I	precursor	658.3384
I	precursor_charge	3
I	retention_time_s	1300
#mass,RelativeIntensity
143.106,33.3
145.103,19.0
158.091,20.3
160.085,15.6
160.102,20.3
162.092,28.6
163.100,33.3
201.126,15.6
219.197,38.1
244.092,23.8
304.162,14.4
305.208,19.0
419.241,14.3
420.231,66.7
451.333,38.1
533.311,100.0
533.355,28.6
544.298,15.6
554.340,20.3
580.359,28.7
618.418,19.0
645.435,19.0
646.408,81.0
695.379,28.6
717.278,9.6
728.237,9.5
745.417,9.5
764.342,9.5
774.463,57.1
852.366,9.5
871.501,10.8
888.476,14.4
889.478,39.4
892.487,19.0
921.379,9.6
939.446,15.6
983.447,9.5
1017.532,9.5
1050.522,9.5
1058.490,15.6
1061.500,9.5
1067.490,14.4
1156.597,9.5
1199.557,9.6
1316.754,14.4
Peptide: [+304.2054]-DLIQDQNM[+15.9949]DEK[+304.2054] - almost certain
Formula: C68[13C]14H137N21[15N]2O30S | Intensity explained: 46% | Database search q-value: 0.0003 | From protein: Pinin (PNN, A0ABI7X8Y7) | Taxon: Felis catus | Precursor neutral mass: 1971.993 Da
Ion assignments:
y2+: 580.359
y3+: 695.379
y7+: 1199.557
b1+: 420.231
b2+: 533.311
b3+: 646.408
b4+: 774.463
b5+: 889.478
b6+: 1017.532
y5-NH3+: 939.446
y6-NH3+: 1067.490
a3+: 618.418
cleaved tag: 305.208

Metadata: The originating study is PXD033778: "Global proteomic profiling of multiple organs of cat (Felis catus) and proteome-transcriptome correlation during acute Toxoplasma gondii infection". Origin (species): Felis catus. Conditions of this sample: time: 7 days post-infection. enzyme=trypsin. Tandem mass spectra were obtained on TripleTOF 5600.